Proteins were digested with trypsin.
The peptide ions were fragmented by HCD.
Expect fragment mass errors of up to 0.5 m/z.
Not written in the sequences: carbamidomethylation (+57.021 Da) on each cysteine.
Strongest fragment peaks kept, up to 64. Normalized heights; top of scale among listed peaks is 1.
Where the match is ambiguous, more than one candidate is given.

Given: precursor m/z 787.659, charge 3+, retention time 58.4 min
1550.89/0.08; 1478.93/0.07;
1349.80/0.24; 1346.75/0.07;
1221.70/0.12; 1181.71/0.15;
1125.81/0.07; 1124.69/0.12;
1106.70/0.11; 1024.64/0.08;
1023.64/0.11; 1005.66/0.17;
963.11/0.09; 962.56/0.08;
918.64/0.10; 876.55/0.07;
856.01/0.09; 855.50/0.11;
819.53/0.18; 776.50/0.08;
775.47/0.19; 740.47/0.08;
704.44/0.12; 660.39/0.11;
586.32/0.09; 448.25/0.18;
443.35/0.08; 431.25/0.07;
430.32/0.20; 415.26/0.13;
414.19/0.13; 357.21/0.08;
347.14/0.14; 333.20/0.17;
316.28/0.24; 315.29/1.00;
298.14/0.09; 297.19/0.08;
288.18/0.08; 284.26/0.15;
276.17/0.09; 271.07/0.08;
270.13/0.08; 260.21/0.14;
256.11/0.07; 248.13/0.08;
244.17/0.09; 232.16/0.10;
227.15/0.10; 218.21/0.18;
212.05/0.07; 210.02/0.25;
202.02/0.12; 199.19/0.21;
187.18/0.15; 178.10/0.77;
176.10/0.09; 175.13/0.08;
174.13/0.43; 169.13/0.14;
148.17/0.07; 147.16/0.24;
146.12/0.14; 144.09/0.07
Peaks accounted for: 174.13 a3, 202.02 b3, 232.16 y3, 298.14 b5-H2O, 430.32 b7, 431.25 b7 isotope, 775.47 b12, 776.50 b12 isotope, 1023.64 y27++
Suggested sequence: GGSGGGGGSSGGSYGGSSGGGRGGSSSGGGGV - 0.60; else none of these - 0.40
Measured neutral mass: 2359.955 Da